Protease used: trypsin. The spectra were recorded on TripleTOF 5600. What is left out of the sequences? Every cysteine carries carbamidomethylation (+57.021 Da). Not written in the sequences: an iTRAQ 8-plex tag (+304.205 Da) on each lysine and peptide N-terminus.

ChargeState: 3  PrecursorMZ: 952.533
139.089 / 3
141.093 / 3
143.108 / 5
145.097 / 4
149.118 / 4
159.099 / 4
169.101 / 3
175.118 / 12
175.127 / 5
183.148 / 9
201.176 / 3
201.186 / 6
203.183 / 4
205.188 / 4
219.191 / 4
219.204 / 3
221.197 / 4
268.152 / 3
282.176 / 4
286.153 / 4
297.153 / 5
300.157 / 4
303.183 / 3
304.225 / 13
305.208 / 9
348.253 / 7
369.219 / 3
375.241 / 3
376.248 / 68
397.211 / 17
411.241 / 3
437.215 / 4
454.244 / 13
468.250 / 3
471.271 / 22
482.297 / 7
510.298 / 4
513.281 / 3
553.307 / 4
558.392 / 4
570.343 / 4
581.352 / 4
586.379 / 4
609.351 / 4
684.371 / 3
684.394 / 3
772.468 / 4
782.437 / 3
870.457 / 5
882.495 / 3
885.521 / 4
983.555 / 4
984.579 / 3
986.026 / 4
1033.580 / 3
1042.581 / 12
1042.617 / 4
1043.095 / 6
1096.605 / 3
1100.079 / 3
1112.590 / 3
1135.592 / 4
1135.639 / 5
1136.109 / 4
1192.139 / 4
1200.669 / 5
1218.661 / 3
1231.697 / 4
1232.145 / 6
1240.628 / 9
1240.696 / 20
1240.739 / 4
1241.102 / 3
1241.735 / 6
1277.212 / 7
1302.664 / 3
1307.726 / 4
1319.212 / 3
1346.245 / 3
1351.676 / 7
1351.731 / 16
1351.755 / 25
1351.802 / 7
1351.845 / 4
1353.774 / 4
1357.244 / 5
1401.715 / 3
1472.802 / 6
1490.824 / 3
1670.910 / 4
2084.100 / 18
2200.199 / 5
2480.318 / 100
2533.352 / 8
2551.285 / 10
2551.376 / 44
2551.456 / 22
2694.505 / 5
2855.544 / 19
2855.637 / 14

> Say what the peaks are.
ion	m/z
y1	175.118
y2	303.183
y4	471.271
y5	570.343
y6	684.371
y7	870.457
y8	983.555
y9	1096.605
y12	1351.755
y14	1670.910
y17 2+	986.026
y18	2084.100
y18 2+	1042.581
y19 2+	1100.079
y20 2+	1135.592
y21 2+	1192.139
y22	2480.318
y22 2+	1240.696
b1	376.248
b3	586.379
b6	885.521
b21 2+	1277.212
y2-NH3	286.153
y4-NH3	454.244
y5-NH3	553.307
y13-NH3	1490.824
y18-H2O 2+	1033.580
y22-NH3 2+	1232.145
b16-H2O 2+	984.579
a1	348.253
a3	558.392
PAQ internal	297.153
PGTLL internal	482.297
LWNV internal	513.281
whole tag	305.208

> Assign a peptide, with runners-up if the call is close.
APIADIVSNYRPGTLLWNVPAQR (0.99)

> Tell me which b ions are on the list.
b1, b3, b6 and b21.

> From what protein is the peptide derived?
Integrin subunit alpha 2b (ITGA2B, A0ABI7ZM89), residues 278 to 300.

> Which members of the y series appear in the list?
y1, y2, y4, y5, y6, y7, y8, y9, y12, y14, y17, y18, y19, y20, y21 and y22.